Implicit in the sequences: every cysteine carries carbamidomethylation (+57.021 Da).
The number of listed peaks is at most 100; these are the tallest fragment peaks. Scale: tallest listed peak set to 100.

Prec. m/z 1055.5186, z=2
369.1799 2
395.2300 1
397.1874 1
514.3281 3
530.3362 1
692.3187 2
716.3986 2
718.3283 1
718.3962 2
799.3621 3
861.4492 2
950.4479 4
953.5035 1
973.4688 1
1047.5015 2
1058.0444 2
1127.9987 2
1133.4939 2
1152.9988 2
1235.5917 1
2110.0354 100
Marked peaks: 395.23 y3, 514.33 b5, 716.40 b7, 973.47 b9, 692.32 y6-H2O, 2110.04 prec
Best hit: VISTLMACPQGNKEGEFTK - 0.60; alternatively another sequence or form - 0.40

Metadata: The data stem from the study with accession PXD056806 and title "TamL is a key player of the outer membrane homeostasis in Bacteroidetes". The sample under study is from Flavobacterium johnsoniae. Sample details: medium: CYE medium. Enzyme used for proteolysis: trypsin. Data were collected on timsTOF Pro.